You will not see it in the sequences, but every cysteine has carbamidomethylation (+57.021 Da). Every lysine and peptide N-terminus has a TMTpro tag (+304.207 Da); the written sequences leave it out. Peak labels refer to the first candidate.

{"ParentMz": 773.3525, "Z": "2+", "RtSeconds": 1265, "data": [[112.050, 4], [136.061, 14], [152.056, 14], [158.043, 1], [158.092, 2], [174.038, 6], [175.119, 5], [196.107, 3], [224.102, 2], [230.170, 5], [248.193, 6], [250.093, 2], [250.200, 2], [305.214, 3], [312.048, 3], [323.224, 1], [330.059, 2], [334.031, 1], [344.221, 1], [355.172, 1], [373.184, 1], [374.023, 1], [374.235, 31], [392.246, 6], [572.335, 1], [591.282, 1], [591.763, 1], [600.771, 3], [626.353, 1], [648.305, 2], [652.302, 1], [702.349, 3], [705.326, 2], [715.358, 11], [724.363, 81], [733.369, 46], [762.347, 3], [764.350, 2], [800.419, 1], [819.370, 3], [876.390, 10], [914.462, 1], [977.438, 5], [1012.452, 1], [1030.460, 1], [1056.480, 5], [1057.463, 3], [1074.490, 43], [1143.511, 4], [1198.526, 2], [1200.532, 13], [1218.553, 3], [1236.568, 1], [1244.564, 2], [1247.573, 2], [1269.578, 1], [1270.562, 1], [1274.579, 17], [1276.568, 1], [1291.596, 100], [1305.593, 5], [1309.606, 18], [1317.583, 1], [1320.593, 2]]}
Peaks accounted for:
m/z 158.09: y1-17
m/z 175.12: y1
m/z 305.21: tag ion
m/z 373.18: y4-17
m/z 572.34: b3-98
m/z 591.28: y7
m/z 648.31: y8
m/z 652.30: b3-18
m/z 705.33: y9
m/z 724.36: p-98^2
m/z 762.35: y10
m/z 764.35: p-18^2
m/z 800.42: b7-98
m/z 819.37: y11
m/z 876.39: y12
m/z 914.46: b9-98
m/z 977.44: y13
m/z 1056.48: y14-18
m/z 1057.46: y14-17
m/z 1074.49: y14
Peptide: S(+79.97)PTGGGGGGGSGGTR
Reliability: very strong
Also possible: none found
Modifications: phosphorylation on S1 | Monoisotopic mass: 1544.6905 Da | Precursor mass error: -0.0 ppm | Explained intensity: 34% | Backbone bonds with an ion: 9 of 14 | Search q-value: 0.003 | Protein match: Zinc finger SWIM domain-containing protein 8 (Zswim8, Q3UHH1) | Taxon: Mus musculus | Precursor neutral mass: 1544.690 Da | Residues whose order the peaks leave open: G9-T14

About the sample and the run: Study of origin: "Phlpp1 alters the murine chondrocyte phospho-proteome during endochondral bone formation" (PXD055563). Origin (species): Mus musculus. Sample details: material: chondrocytes; extract: phosphopeptide enriched (Fe-NTA); fraction: 07. Cleaved with trypsin. Mass spectrometer used: Orbitrap Fusion Lumos.